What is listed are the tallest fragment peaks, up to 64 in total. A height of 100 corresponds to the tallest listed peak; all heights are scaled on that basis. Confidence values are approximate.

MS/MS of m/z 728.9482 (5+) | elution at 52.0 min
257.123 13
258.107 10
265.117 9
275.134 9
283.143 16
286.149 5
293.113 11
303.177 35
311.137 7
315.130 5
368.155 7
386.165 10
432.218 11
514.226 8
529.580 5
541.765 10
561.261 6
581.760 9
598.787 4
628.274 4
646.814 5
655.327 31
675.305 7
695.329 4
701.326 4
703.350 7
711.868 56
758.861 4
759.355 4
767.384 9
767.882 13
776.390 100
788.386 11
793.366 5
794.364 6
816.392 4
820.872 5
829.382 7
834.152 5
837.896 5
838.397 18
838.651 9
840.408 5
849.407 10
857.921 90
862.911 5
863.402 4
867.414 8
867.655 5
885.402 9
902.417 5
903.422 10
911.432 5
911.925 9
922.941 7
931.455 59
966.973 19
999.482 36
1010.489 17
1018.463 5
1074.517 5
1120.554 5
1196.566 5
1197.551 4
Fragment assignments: none made
Best hit: none found

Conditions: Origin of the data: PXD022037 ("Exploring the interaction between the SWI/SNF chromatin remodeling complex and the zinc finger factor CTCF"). Species of origin: Homo sapiens. Affinity purification mass spectrometry of CTCF immunoprecipitates from a Wilms tumour cell line overexpressing CTCF, to map co-associated SWI/SNF chromatin remodeling complex subunits. Lysates were treated with or without Benzonase to remove DNA/RNA-mediated associations, and an IgG immunoprecipitation served as negative control. Protein digestion was performed with trypsin. MS2 spectra: HCD, acquired on Q Exactive HF.